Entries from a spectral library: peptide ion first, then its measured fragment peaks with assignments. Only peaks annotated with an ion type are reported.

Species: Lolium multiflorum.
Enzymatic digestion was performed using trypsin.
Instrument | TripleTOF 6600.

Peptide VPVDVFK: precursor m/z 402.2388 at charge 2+
704.402 54 y6
607.340 54 y5
508.284 54 y4
352.703 100 y6++
312.158 8 int. PVD
294.181 8 y2
147.110 54 y1
Certainty: almost certain, 99%

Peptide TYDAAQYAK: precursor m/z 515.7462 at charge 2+
929.429 12 y8
766.374 75 y7
651.351 45 y6
580.308 23 y5
492.263 12 y4-NH3
237.124 100 a2
136.074 12 imm(Y)
129.105 12 y1-H2O
Certainty: almost certain, 99%

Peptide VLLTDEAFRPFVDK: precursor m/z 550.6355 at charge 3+
1223.606 11 y10
1108.591 11 y9
979.530 11 y8
908.511 11 y7
775.910 22 y13++
766.892 11 y13-H2O++
761.407 22 y6
743.441 11 y6-H2O
719.372 100 y12++
710.851 11 y12-NH3++
662.827 22 y11++
612.309 33 y10++
346.122 11 int. TDE
262.134 11 y2
213.156 33 b2
185.161 81 a2
Certainty: almost certain, 99%